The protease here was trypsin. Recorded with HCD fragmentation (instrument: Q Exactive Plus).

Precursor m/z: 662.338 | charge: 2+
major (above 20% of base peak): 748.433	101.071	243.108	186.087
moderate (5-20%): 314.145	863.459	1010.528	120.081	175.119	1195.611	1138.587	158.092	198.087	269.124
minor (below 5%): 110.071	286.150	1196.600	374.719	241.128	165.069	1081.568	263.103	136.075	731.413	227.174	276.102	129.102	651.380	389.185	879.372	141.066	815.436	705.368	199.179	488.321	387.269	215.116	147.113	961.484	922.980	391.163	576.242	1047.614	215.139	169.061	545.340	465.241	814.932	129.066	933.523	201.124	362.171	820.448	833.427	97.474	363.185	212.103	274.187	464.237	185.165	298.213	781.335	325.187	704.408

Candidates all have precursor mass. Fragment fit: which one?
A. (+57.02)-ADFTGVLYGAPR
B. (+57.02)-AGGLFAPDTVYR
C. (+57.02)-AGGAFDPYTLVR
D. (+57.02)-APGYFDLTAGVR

Option C. Matched fragment ions of the b and y series: 5 for A, 7 for B, 17 for C and 5 for D.

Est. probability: 90%
Peak labels: 101.071 is a1; 120.081 is Imm-F; 129.066 is b1; 136.075 is Imm-Y; 158.092 is a2; 175.119 is y1; 186.087 is b2; 215.116 is a3; 215.139 is internal TL; 243.108 is b3; 263.103 is internal FD; 274.187 is y2; 286.150 is a4; 314.145 is b4; 362.171 is internal PYT; 374.719 is y6++; 387.269 is y3; 391.163 is internal GAFD; 488.321 is y4; 576.242 is b6; 651.380 is y5; 731.413 is y6-NH3; 748.433 is y6; 863.459 is y7; 1010.528 is y8; 1081.568 is y9; 1138.587 is y10; 1195.611 is y11